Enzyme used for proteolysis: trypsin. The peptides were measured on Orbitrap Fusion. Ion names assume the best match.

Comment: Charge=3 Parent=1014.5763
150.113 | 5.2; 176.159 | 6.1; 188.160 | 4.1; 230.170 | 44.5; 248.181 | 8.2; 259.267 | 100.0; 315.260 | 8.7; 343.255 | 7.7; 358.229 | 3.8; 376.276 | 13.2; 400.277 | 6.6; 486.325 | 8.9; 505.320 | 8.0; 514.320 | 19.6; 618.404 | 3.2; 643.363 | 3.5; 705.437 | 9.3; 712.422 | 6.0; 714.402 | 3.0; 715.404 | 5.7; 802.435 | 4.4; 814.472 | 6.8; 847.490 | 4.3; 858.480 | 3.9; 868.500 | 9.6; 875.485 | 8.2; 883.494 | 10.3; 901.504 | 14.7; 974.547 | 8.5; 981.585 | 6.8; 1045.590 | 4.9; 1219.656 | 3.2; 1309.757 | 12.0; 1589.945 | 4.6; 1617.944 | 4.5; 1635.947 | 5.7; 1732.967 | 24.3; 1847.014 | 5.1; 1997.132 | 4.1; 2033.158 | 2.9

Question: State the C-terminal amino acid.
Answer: K (lysine).

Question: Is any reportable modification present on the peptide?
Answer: Yes - a TMT 6/10/11-plex tag on the N-terminus, a TMT 6/10/11-plex tag on K11, deamidation on N12 and a TMT 6/10/11-plex tag on K21.

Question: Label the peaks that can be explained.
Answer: 230.170 -> whole tag, 315.260 -> a1+, 343.255 -> b1+, 376.276 -> y1+, 400.277 -> b2+, 486.325 -> a3+, 505.320 -> y2+, 514.320 -> b3+, 618.404 -> y3+, 705.437 -> y4+, 712.422 -> b5+, 847.490 -> a6+, 858.480 -> b12-NH3++, 868.500 -> y5+, 875.485 -> b6+, 974.547 -> b7+, 981.585 -> y6+, 1045.590 -> b8+, 1309.757 -> y9+, 1589.945 -> a11+, 1617.944 -> b11+, 1732.967 -> b12+, 1847.014 -> b13+, 1997.132 -> y13+

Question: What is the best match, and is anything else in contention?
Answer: [TMT6plex]-LGNPTYVATNK[TMT6plex]N[Deamidated]NTILYSIEK[TMT6plex]
Estimated confidence: 95%

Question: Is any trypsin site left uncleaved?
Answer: 1 found, after K11.

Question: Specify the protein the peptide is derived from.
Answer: 6-phosphogluconolactonase (pgl, O34499), residues 40 to 60.

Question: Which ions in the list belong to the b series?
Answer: b1, b2, b3, b5, b6, b7, b8, b11, b12 and b13.

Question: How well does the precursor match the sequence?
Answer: The error is +0.6 ppm relative to the theoretical m/z of 1014.5757.